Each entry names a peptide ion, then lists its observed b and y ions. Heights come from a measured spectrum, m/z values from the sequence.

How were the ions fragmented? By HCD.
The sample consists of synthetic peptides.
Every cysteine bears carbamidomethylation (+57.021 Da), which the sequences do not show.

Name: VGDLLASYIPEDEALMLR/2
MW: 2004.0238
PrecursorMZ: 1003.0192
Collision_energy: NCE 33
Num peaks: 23
157.10 10 b(2)
175.12 50 y(1)
272.12 205 b(3)
288.20 20 y(2)
385.21 104 b(4)
419.24 21 y(3)
498.29 57 b(5)
532.33 16 y(4)
537.27 6 y(9)++
569.33 41 b(6)
603.36 46 y(5)
656.36 23 b(7)
732.41 130 y(6)
819.42 49 b(8)
847.43 46 y(7)
932.51 13 b(9)
976.48 23 y(8)
1073.53 999 y(9)
1186.61 277 y(10)
1349.68 175 y(11)
1436.71 311 y(12)
1507.75 298 y(13)
1620.83 51 y(14)

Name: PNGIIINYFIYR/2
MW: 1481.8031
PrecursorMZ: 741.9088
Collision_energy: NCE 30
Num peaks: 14
175.12 177 y(1)
212.10 299 b(2)
269.12 528 b(3)
338.18 70 y(2)
382.21 450 b(4)
495.29 87 b(5)
598.33 70 y(4)
761.40 151 y(5)
875.44 617 y(6)
988.53 859 y(7)
1101.61 999 y(8)
1214.69 158 y(9)
1271.71 439 y(10)
1385.76 195 y(11)

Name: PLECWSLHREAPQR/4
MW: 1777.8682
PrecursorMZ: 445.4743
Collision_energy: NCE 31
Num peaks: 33
175.12 108 y(1)
200.62 31 y(3)++
211.14 123 b(2)
298.49 67 y(7)+++
303.18 27 y(2)
336.19 35 y(8)+++
340.19 114 b(3)
365.20 32 y(9)+++
378.71 114 y(6)++
393.86 7 b(9)+++
400.23 135 y(3)
427.23 25 y(10)+++
436.88 24 b(10)+++
447.24 643 y(7)++
460.56 14 b(11)+++
471.27 74 y(4)
480.57 84 y(11)+++
492.91 3 b(12)+++
500.22 129 b(4)
503.78 635 y(8)++
512.24 17 b(8)++
523.58 36 y(12)+++
547.30 999 y(9)++
561.28 71 y(13)+++
590.29 4 b(9)++
600.31 57 y(5)
640.34 343 y(10)++
654.81 7 b(10)++
686.30 16 b(5)
690.33 10 b(11)++
720.35 325 y(11)++
773.33 14 b(6)
784.87 153 y(12)++

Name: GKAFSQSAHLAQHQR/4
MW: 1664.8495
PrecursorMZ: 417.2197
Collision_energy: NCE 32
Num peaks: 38
175.12 119 y(1)
186.12 274 b(2)
220.62 72 y(3)++
257.16 86 b(3)
284.65 12 y(4)++
297.16 101 y(7)+++
303.18 206 y(2)
320.17 37 y(5)++
320.84 10 y(8)+++
349.85 18 y(9)+++
353.68 10 b(7)++
376.71 63 y(6)++
392.54 19 y(10)+++
421.55 44 y(11)+++
440.24 201 y(3)
445.24 465 y(7)++
457.73 29 b(9)++
470.57 94 y(12)+++
480.76 158 y(8)++
491.26 36 b(5)
494.25 23 y(13)+++
514.27 18 b(10)++
524.28 478 y(9)++
536.95 10 y(14)+++
549.79 20 b(11)++
568.30 162 y(4)
588.31 139 y(10)++
619.32 16 b(6)
631.82 999 y(11)++
639.33 422 y(5)
705.36 141 y(12)++
706.35 47 b(7)
752.42 302 y(6)
777.39 12 b(8)
889.48 94 y(7)
914.45 10 b(9)
960.51 38 y(8)
1047.54 38 y(9)

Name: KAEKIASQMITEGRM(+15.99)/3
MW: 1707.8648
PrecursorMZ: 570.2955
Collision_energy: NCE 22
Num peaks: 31
166.05 130 y(1)
200.14 28 b(2)
305.14 88 y(5)++
322.15 15 y(2)
329.18 31 b(3)
361.68 90 y(6)++
364.72 8 b(7)++
379.18 181 y(3)
427.20 48 y(7)++
428.75 118 b(8)++
457.28 23 b(4)
491.23 24 y(8)++
494.27 449 b(9)++
508.22 204 y(4)
534.74 21 y(9)++
550.81 569 b(10)++
601.33 122 b(11)++
609.27 999 y(5)
626.80 11 y(11)++
641.40 31 b(6)
665.86 96 b(12)++
690.85 15 y(12)++
722.35 304 y(6)
728.43 27 b(7)
755.37 57 y(13)++
772.42 63 b(14)++
790.89 200 y(14)++
853.39 126 y(7)
856.49 44 b(8)
987.53 67 b(9)
1100.61 21 b(10)

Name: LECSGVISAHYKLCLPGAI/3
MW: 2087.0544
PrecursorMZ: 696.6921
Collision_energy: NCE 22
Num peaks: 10
132.10 75 y(1)
243.13 424 b(2)
357.21 156 y(4)
403.16 117 b(3)
799.94 75 y(15)++
843.46 176 y(16)++
866.43 143 b(15)++
923.47 999 y(17)++
978.99 83 b(18)++
987.99 121 y(18)++

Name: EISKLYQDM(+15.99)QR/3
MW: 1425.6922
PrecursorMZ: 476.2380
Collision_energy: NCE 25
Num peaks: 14
175.12 31 y(1)
243.13 89 b(2)
283.12 21 y(4)++
303.18 90 y(2)
347.15 26 y(5)++
428.68 67 y(6)++
450.21 147 y(3)
549.27 133 y(8)++
565.24 566 y(4)
592.79 999 y(9)++
649.33 59 y(10)++
693.30 238 y(5)
856.36 58 y(6)
969.45 57 y(7)

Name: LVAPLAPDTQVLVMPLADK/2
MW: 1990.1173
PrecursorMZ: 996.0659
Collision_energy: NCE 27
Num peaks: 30
147.11 22 y(1)
213.16 148 b(2)
262.14 34 y(2)
284.20 93 b(3)
333.18 49 y(3)
381.25 56 b(4)
446.26 11 y(4)
494.33 144 b(5)
543.31 329 y(5)
565.37 317 b(6)
674.35 269 y(6)
713.88 180 y(13)++
749.40 167 y(14)++
773.42 92 y(7)
805.94 11 y(15)++
854.47 774 y(16)++
886.51 137 y(8)
889.99 298 y(17)++
985.58 63 y(9)
1006.56 19 b(10)
1105.63 47 b(11)
1113.63 41 y(10)
1214.68 64 y(11)
1317.78 21 b(13)
1329.71 29 y(12)
1426.76 999 y(13)
1448.82 9 b(14)
1497.80 161 y(14)
1610.88 38 y(15)
1707.93 75 y(16)

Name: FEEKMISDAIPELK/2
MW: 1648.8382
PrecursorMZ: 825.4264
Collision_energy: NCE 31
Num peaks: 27
147.11 135 y(1)
260.20 251 y(2)
277.12 178 b(2)
389.24 29 y(3)
406.16 99 b(3)
486.29 999 y(4)
526.24 14 b(9)++
534.26 64 b(4)
599.38 40 y(5)
622.85 83 y(11)++
631.31 32 b(11)++
665.30 176 b(5)
670.41 85 y(6)
687.37 78 y(12)++
751.89 18 y(13)++
778.38 127 b(6)
785.44 54 y(7)
865.41 23 b(7)
872.47 281 y(8)
980.44 34 b(8)
985.56 239 y(9)
1051.48 111 b(9)
1116.60 212 y(10)
1164.56 144 b(10)
1244.69 39 y(11)
1373.73 19 y(12)
1390.66 27 b(12)

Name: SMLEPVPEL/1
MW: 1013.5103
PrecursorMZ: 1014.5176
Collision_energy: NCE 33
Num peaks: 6
219.08 345 b(2)
261.14 77 y(2)
332.16 217 b(3)
358.20 999 y(3)
461.21 89 b(4)
558.26 88 b(5)

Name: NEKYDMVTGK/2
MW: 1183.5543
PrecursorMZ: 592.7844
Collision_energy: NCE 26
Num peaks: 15
147.11 107 y(1)
204.13 266 y(2)
244.09 284 b(2)
305.18 524 y(3)
372.19 100 b(3)
404.25 43 y(4)
471.24 552 y(8)++
535.29 151 y(5)
535.76 333 y(9)++
650.32 406 y(6)
781.32 52 b(6)
813.38 999 y(7)
880.39 170 b(7)
941.48 587 y(8)
981.43 124 b(8)

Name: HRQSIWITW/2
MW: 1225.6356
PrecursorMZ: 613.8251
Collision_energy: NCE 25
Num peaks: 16
205.10 341 y(1)
294.17 44 b(2)
306.14 999 y(2)
311.67 32 b(5)++
404.71 503 b(6)++
419.23 46 y(3)
422.23 13 b(3)
461.26 681 b(7)++
509.26 26 b(4)
511.78 974 b(8)++
605.31 694 y(4)
622.34 299 b(5)
808.42 411 b(6)
921.51 879 b(7)
1022.55 194 b(8)
1089.58 15 y(8)